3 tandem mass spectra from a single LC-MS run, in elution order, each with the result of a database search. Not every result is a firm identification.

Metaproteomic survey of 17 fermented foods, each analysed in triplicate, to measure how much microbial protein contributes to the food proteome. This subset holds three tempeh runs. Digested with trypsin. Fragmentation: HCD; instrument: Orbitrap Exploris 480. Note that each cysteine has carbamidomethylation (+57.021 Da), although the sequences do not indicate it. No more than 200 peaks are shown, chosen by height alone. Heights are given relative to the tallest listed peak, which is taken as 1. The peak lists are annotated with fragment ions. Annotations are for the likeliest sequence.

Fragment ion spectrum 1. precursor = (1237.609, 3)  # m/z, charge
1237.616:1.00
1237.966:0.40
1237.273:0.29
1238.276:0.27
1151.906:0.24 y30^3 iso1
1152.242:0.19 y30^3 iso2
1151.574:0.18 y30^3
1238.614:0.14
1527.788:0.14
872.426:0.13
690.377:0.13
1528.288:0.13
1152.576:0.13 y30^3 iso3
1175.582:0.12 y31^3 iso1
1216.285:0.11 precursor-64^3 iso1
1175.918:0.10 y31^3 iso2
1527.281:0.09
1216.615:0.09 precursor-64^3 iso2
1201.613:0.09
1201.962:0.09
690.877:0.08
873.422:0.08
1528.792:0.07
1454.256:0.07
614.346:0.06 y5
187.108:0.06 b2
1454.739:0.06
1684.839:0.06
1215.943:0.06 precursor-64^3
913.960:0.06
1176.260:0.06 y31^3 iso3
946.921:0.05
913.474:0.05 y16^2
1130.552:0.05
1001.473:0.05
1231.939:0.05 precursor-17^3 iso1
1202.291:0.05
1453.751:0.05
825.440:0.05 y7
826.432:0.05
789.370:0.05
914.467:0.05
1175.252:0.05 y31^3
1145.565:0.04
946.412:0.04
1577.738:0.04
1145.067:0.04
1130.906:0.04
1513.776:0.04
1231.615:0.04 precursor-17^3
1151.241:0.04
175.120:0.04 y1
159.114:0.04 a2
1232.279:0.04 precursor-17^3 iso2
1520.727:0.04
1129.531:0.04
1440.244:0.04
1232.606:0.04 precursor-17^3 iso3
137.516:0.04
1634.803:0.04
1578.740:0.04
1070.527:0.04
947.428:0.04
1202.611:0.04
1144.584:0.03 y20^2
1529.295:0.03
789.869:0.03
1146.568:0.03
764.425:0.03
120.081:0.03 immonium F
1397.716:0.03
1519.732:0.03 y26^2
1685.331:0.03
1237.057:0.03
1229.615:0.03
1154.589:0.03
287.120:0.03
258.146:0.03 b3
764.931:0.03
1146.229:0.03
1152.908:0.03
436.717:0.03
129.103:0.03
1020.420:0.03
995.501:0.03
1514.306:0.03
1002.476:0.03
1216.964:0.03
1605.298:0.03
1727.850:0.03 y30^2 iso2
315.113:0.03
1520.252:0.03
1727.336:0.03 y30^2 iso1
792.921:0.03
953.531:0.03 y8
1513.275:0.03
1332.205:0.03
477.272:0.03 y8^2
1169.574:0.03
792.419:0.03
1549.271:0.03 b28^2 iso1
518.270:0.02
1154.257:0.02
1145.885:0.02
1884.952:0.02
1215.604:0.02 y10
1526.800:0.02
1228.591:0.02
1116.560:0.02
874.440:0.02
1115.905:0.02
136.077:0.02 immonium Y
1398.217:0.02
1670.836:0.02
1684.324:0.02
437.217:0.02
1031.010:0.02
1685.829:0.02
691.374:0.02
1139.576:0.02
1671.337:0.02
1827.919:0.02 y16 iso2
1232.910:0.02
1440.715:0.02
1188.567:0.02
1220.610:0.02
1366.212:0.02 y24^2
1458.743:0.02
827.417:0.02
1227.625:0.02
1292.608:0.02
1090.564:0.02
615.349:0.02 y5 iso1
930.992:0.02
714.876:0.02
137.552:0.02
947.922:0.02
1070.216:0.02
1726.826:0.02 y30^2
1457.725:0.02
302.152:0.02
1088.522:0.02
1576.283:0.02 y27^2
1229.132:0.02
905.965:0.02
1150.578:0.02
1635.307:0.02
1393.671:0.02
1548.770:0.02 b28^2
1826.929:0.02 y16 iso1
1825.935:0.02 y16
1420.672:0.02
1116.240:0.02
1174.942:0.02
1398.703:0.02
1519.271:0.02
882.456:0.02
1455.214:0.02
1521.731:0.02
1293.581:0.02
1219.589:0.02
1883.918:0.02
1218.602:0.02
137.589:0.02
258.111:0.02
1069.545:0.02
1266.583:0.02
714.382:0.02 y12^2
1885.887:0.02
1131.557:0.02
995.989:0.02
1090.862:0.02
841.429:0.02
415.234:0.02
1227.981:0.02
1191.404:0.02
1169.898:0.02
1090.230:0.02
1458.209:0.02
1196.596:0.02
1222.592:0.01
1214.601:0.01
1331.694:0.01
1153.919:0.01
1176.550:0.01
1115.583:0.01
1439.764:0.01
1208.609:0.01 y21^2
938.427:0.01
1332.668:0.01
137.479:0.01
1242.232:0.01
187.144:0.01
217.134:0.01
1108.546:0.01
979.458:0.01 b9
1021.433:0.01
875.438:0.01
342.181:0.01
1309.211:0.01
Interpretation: SVAPFGLCFNSNKIN[Deamidated]AYPSVDLVM[Oxidation]DKPNGPVWR picked at isotope +1 55%; alternatively SVAPFGLCFN[Deamidated]SNKINAYPSVDLVM[Oxidation]DKPNGPVWR picked at isotope +1 10%

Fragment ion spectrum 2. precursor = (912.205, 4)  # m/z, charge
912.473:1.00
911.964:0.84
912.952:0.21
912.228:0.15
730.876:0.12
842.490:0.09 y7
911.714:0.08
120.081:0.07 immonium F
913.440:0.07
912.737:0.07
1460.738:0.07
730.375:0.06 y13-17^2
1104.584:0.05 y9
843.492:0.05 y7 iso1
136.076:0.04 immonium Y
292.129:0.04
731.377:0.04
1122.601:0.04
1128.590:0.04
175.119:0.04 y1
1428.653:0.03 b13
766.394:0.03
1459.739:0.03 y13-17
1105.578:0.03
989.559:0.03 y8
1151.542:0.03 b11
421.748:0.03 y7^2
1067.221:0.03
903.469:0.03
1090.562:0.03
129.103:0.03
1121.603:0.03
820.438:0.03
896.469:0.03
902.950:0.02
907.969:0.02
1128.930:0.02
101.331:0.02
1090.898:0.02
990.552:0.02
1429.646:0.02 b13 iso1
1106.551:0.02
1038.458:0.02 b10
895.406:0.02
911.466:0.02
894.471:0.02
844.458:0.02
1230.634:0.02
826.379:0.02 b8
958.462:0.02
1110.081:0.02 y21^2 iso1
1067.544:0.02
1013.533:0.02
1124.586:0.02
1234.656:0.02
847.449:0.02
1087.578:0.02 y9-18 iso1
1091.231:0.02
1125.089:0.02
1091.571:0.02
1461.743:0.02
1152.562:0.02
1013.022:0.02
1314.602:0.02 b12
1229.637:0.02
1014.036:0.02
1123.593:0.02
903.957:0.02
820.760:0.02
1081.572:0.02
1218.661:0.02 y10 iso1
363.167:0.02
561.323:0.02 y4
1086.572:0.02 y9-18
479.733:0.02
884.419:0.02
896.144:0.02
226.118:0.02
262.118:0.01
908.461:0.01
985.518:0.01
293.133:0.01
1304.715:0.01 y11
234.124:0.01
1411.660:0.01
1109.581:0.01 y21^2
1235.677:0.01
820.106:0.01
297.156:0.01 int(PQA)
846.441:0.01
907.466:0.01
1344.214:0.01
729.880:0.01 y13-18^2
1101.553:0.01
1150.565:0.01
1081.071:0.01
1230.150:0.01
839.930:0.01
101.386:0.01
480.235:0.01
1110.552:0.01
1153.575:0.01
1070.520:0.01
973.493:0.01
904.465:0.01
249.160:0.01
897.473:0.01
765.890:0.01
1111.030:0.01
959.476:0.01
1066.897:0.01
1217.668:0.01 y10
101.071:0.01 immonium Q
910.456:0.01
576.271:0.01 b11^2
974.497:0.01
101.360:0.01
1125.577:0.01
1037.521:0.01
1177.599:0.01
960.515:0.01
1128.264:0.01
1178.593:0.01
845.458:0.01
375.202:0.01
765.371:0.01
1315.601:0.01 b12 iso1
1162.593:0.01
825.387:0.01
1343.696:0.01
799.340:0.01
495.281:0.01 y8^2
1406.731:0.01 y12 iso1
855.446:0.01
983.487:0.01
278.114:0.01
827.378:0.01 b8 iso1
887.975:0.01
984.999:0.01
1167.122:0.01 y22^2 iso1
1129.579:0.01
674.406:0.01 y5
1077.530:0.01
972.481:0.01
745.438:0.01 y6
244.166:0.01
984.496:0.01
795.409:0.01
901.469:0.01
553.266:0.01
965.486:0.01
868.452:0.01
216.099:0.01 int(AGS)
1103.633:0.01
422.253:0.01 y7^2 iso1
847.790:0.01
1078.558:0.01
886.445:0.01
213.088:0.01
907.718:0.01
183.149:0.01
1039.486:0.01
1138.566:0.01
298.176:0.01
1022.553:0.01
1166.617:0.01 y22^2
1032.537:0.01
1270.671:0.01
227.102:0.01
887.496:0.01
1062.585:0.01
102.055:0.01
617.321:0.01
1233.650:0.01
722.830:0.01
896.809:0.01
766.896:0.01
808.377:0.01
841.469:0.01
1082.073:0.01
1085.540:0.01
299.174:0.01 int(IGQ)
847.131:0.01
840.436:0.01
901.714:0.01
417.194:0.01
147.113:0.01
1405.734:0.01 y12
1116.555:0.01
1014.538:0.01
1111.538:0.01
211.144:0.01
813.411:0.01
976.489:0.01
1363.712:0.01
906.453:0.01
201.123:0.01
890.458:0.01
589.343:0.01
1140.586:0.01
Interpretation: HN[Deamidated]IGQTSSPDIYNPQAGSVTTATSLDFPALSWLR 65%; alternatively HNIGQ[Deamidated]TSSPDIYNPQAGSVTTATSLDFPALSWLR 15%

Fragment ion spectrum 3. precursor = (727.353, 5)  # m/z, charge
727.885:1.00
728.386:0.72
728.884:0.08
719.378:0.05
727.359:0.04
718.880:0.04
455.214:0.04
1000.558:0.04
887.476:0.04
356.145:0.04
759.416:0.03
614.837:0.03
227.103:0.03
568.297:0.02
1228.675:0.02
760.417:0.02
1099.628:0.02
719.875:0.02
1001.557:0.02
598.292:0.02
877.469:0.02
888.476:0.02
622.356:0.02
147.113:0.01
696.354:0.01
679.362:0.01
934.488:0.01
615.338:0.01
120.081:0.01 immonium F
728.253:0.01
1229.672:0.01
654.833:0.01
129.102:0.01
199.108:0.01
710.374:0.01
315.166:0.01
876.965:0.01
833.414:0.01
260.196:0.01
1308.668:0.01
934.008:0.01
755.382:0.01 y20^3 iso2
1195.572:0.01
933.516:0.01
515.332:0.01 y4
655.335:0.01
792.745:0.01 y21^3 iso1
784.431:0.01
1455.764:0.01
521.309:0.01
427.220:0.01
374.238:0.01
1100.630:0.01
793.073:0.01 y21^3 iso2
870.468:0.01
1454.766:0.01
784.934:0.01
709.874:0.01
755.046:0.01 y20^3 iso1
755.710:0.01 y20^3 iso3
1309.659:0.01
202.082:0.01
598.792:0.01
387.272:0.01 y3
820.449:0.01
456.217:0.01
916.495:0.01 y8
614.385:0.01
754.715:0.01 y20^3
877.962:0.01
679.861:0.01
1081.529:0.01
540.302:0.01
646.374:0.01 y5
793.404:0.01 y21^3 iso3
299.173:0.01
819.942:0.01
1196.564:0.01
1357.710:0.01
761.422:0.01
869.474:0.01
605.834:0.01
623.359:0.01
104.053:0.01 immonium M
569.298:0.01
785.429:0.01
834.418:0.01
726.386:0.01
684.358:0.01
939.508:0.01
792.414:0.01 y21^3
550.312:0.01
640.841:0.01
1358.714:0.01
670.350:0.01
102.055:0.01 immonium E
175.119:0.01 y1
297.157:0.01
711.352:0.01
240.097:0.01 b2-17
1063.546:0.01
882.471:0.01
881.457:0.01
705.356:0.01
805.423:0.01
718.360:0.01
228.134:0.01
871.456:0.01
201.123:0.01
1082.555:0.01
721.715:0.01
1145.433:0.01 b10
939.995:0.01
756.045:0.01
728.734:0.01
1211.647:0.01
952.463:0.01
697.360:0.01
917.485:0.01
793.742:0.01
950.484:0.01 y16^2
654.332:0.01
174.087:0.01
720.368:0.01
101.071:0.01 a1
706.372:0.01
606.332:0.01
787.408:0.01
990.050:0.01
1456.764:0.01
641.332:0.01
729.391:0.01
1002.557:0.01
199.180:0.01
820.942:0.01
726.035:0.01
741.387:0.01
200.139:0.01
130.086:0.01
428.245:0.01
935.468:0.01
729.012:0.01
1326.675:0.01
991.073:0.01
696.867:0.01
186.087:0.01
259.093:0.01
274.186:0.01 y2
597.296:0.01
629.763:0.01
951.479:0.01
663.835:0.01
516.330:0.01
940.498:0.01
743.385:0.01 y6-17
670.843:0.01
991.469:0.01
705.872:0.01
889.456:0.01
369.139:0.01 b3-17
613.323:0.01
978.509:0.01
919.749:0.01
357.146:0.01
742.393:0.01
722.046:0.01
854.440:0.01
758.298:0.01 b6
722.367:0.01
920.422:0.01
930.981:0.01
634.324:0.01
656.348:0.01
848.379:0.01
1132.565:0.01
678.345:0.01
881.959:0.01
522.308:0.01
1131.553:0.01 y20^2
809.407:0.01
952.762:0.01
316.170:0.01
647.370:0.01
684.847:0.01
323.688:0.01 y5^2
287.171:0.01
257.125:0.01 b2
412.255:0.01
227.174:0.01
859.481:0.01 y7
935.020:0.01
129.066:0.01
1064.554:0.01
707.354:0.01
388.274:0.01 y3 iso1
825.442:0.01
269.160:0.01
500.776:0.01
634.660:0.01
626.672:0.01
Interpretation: QQEEENEGSNILSGFAPEFLKEAFGVNMQIVR, carrying a sodium ion in place of a proton (+21.982 Da) at an undetermined site 40%